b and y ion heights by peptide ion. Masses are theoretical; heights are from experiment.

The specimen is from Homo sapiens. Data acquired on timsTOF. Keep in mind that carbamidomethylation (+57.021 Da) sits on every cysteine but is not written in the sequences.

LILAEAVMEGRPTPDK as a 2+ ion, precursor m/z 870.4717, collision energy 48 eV
227.175[100] = b2
340.259[67] = b3
359.193[44] = y3
411.297[61] = b4
540.339[52] = b5
557.293[86] = y5
611.376[73] = b6
710.445[57] = b7
713.394[55] = y6
770.416[75] = y7
841.485[74] = b8
899.458[62] = y8
1030.499[28] = y9
1129.567[88] = y10
1200.604[34] = y11
1329.647[60] = y12
1513.768[25] = y14

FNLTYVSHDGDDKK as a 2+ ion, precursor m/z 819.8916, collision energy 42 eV
275.208[87] = y2
375.203[94] = b3
476.250[51] = b4
562.283[59] = y5
639.314[100] = b5
677.310[48] = y6
814.369[24] = y7
901.401[67] = y8
1000.469[93] = y9
1077.500[90] = b9
1163.533[82] = y10
1249.548[26] = b11
1264.580[87] = y11

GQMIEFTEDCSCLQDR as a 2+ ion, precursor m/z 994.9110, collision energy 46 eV
290.146[71] = y2
317.128[92] = b3
418.204[43] = y3
430.212[33] = b4
531.289[19] = y4
559.254[100] = b5
691.319[99] = y5
706.323[41] = b6
778.351[43] = y6
807.371[63] = b7
936.413[52] = b8
938.382[19] = y7
1051.440[66] = b9
1053.409[55] = y8
1182.451[44] = y9
1283.499[7] = y10
1430.568[38] = y11
1559.610[33] = y12

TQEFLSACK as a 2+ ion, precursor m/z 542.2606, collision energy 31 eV
230.114[19] = b2
307.143[41] = y2
359.156[16] = b3
378.181[14] = y3
465.213[100] = y4
506.225[16] = b4
578.297[17] = y5
725.365[24] = y6
854.408[45] = y7
982.466[14] = y8

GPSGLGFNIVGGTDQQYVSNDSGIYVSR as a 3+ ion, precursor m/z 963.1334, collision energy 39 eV
262.151[26] = y2
361.219[33] = y3
524.283[46] = y4
616.309[37] = b7
680.331[53] = y12^2
730.352[45] = b8
744.360[100] = y13^2
781.420[34] = y7
808.389[22] = y14^2
843.436[37] = b9
896.447[28] = y8
942.504[41] = b10
973.448[51] = y18^2
1022.982[7] = y19^2
1097.522[20] = y10
1157.595[39] = b13
1196.591[15] = y11

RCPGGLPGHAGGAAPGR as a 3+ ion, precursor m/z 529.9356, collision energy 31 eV
317.139[15] = b2
397.207[59] = y9^2
398.200[36] = b8^2
400.230[6] = y4
425.718[47] = y10^2
466.730[52] = b9^2
471.267[17] = y5
474.244[65] = y11^2
502.248[52] = b10^2
528.235[32] = b5
528.289[30] = y6
530.759[35] = b11^2
530.786[45] = y12^2
585.310[100] = y7
641.319[95] = b6
656.347[28] = y8
707.344[43] = b16^2
738.372[49] = b7
793.406[28] = y9
795.393[60] = b8
850.428[19] = y10
947.481[29] = y11

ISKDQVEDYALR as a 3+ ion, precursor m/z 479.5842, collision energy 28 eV
359.240[59] = y3
444.245[57] = b4
522.303[55] = y4
572.304[69] = b5
575.275[39] = b10^2
618.815[100] = y10^2
637.330[19] = y5
671.372[50] = b6
766.373[98] = y6
865.441[62] = y7
1108.527[36] = y9

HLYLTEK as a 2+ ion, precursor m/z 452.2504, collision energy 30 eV
251.150[83] = b2
377.203[33] = y3
414.214[100] = b3
490.287[24] = y4
527.298[40] = b4
628.345[26] = b5
653.350[19] = y5
757.388[52] = b6
766.435[35] = y6

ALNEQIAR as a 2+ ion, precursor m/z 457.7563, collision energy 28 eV
359.240[59] = y3
428.214[81] = b4
487.299[63] = y4
616.341[100] = y5
730.384[55] = y6
843.468[32] = y7

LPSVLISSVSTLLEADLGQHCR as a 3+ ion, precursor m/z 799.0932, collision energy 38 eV
298.176[49] = b3
335.150[28] = y2
385.690[57] = y6^2
397.245[45] = b4
443.203[45] = y7^2
472.209[47] = y3
478.722[50] = y8^2
510.329[100] = b5
599.785[43] = y10^2
600.267[52] = y4
623.413[31] = b6
657.289[41] = y5
710.445[27] = b7
750.367[42] = y13^2
770.373[65] = y6
797.477[28] = b8
843.417[58] = y15^2
885.400[36] = y7
886.933[80] = y16^2
896.545[35] = b9
943.475[55] = y17^2
956.437[42] = y8
1000.018[45] = y18^2
1049.552[37] = y19^2
1084.625[33] = b11
1085.479[23] = y9
1093.068[46] = y20^2
1141.594[45] = y21^2
1197.709[31] = b12
1198.563[11] = y10
1311.647[6] = y11
1412.695[27] = y12
1685.828[34] = y15

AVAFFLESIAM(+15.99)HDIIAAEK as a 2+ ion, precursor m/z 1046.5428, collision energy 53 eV
347.193[52] = y3
389.218[36] = b4
418.230[100] = y4
531.314[58] = y5
536.287[71] = b5
649.371[43] = b6
759.425[59] = y7
778.413[40] = b7
865.445[59] = b8
896.484[18] = y8
1049.567[53] = b10
1114.556[8] = y10
1227.640[19] = y11
1314.672[36] = y12
1333.661[27] = b12

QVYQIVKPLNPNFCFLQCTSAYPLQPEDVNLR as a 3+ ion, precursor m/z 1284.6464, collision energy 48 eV
590.820[65] = y10^2
632.340[23] = b5
672.351[52] = y11^2
731.409[56] = b6
842.437[72] = y7
859.504[50] = b7
881.925[35] = y15^2
924.977[46] = b15^2
970.495[20] = y8
1045.548[100] = b17^2
1180.632[47] = y10
1183.683[49] = b10
1219.603[61] = b20^2
1255.122[38] = b21^2
1335.128[47] = y22^2
1336.654[8] = b22^2
1343.695[48] = y11
1497.218[28] = y25^2
1501.765[17] = y13
1505.751[44] = b25^2
1541.848[8] = b13

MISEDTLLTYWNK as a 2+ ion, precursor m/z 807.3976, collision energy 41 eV
245.132[100] = b2
261.156[26] = y2
447.235[51] = y3
461.206[67] = b4
576.233[22] = b5
610.298[75] = y4
677.281[38] = b6
711.346[72] = y5
824.430[55] = y6
937.514[86] = y7
1038.562[64] = y8
1153.589[38] = y9
1282.631[40] = y10

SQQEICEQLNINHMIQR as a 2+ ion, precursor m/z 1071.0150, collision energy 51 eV
344.156[100] = b3
473.199[47] = b4
547.302[30] = y4
586.283[46] = b5
684.361[12] = y5
746.314[15] = b6
798.404[54] = y6
1003.415[40] = b8
1025.531[6] = y8
1116.499[13] = b9
1138.615[25] = y9
1266.674[12] = y10
1343.626[40] = b11
1555.747[15] = y12